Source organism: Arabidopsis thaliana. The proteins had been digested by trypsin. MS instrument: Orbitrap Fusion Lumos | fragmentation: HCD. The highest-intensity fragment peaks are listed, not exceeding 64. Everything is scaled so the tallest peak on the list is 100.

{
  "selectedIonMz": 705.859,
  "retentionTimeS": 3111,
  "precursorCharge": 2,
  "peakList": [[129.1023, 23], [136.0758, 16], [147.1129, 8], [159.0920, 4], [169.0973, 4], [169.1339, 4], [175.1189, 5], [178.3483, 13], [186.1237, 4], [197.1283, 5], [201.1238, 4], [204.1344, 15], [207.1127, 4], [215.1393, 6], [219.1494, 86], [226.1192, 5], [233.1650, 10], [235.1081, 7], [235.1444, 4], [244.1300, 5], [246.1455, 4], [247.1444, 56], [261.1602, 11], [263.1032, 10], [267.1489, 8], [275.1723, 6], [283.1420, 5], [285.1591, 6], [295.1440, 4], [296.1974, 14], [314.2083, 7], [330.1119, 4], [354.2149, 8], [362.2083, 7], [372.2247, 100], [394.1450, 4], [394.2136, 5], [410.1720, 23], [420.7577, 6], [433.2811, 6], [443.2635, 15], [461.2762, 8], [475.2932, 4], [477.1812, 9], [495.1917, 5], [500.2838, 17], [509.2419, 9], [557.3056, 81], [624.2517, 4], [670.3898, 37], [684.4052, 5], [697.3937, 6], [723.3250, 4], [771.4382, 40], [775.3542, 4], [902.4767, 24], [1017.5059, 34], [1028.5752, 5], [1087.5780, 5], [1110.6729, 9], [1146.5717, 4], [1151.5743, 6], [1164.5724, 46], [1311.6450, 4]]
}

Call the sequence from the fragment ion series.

The precursor ion (m/z 705.859, charge 2+) has a neutral mass of 1409.703 Da.

y ions: C-terminus first, starting mass water plus a proton (19.018):
y1 147.1129: +128.0951 = K
y2 204.1344: +57.0215 = G
y3 275.1723: +71.0379 = A
y4 372.2247: +97.0524 = P
y5 443.2635: +71.0388 = A
y6 500.2838: +57.0203 = G
y7 557.3056: +57.0218 = G
y8 670.3898: +113.0842 = L/I
y9 771.4382: +101.0484 = T
y10 902.4767: +131.0385 = M
y11 1017.5059: +115.0292 = D
y12 1164.5724: +147.0665 = F
y13 1311.6450: +147.0726 = F
From the last y ion to the whole peptide (MH+): 99.07 = V

b ions, from the N-terminus, starting at a proton (1.007):
b2 247.1444: +246.1371 = possibly F + V (order not shown)
b3 394.2136: +147.0692 = F
b4 509.2419: +115.0283 = D

Peptide matched to the spectrum: VFFDMTIGGAPAGK, computed mass 1409.701 Da. The masses do not tell L from I, so that choice is not read from the ladders.

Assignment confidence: 99%
Identified fragments: y1 at 147.1129, y2 at 204.1344, y3 at 275.1723, y4 at 372.2247, y5 at 443.2635, y6 at 500.2838, y7 at 557.3056, y8 at 670.3898, y9 at 771.4382, y10 at 902.4767, y11 at 1017.5059, y12 at 1164.5724, y13 at 1311.6450, b2 at 247.1444, b3 at 394.2136, b4 at 509.2419, y1-H2O at 129.1023, y2-H2O at 186.1237, y4-H2O at 354.2149, y12-H2O at 1146.5717, b6-H2O at 723.3250, a2 at 219.1494, int. AP at 169.0973, int. TI-H2O at 197.1283, int. TI at 215.1393, int. GAP at 226.1192, int. FD-CO at 235.1081, int. FD at 263.1032, int. FF-CO at 267.1489, int. GGAP at 283.1420, int. FF at 295.1440, int. FDM at 394.1450, int. FFD at 410.1720, int. FDMT at 495.1917